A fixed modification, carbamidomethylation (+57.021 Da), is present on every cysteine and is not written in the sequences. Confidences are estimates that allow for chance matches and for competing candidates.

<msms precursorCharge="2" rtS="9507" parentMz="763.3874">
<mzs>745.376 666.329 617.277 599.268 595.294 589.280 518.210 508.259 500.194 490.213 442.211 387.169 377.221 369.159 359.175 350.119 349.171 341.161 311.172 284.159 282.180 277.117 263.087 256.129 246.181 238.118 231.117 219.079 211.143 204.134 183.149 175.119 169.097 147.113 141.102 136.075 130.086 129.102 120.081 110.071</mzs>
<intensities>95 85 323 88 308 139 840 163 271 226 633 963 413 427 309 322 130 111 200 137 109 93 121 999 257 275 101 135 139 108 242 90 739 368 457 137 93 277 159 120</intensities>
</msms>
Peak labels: no ion series assigned
Leading candidate: no peptide assigned

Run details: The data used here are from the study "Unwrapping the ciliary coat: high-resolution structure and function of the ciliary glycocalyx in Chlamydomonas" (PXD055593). The analysed material came from Chlamydomonas reinhardtii. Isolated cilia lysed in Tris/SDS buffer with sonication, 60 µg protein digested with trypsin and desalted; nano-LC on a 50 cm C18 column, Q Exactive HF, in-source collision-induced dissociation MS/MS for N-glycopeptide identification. Sample conditions: strain: M32; genotype: wild type; material: isolated cilia. Proteins were cut into peptides with trypsin. Tandem mass spectra were obtained on Q Exactive HF by means of HCD fragmentation.